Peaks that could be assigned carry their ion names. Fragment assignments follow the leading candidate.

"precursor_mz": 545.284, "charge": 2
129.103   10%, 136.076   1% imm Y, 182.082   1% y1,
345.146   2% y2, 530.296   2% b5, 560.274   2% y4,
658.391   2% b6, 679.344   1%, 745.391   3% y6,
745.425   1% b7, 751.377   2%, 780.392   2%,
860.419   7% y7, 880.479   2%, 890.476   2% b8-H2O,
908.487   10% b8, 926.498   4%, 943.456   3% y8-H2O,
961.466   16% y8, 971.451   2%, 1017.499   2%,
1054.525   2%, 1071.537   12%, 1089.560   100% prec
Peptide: KTDGKKSYY
How sure: very strong
Lower-ranked matches: -
Theoretical neutral mass: 1088.5502 Da
Share of listed intensity explained: 79%
Cleavages seen: 7 of 8
From protein: DNA (cytosine-5)-methyltransferase 1 (DNMT1, P26358)
Protein positions: 739-747
Protein's organism: Homo sapiens
Neutral mass: 1088.553 Da

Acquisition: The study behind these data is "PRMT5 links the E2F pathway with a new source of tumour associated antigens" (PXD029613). Species of origin: Homo sapiens. Conditions of this sample: strain: HCT116; material: colon cancer cells. Note that the peptides were measured with no protease digestion. Measured on Orbitrap Fusion Lumos.